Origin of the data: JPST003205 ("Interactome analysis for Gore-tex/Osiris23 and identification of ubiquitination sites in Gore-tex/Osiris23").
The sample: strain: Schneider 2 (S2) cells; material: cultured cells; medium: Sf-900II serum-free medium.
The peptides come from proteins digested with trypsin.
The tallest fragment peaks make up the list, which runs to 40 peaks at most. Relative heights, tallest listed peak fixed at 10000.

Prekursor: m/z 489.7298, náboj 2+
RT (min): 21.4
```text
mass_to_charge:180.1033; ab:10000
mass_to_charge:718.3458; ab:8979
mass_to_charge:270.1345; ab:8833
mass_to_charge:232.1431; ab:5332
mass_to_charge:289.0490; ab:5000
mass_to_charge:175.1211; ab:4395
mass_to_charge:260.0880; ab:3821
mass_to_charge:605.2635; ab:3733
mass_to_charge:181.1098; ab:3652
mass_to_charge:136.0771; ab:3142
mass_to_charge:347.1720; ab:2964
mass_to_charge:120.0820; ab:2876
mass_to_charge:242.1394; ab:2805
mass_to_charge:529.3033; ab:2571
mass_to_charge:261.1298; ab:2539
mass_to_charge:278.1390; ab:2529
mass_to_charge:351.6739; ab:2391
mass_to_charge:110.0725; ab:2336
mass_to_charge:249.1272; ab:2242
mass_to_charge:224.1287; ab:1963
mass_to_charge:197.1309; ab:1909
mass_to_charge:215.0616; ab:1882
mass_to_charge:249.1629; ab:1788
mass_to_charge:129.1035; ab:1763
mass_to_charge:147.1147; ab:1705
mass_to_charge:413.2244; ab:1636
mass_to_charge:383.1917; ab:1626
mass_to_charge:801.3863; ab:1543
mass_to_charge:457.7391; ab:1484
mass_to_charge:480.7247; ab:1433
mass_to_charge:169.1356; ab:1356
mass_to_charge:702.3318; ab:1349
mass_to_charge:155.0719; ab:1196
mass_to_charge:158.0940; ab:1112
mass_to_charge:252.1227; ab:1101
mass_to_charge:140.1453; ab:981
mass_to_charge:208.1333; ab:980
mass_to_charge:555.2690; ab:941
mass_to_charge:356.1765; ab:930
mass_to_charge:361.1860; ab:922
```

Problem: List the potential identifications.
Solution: LM(+15.99)LDEEGR
Estimated probability: 99%

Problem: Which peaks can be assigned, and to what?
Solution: y1+ at 175.1211, y2+ at 232.1431, y3+ at 361.1860, y5+ at 605.2635, y6+ at 718.3458, b2+ at 261.1298, y1-NH3+ at 158.0940, y7-CH4SO+ at 801.3863, b2-CH4SO+ at 197.1309, parent-CH4SO++ at 457.7391

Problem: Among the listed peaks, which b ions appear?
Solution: b2.

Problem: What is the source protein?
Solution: LD36772p (Dmel\CG4612, Q9W158), residues 234 to 241.

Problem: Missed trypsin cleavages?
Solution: None.

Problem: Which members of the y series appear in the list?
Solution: y1, y2, y3, y5 and y6.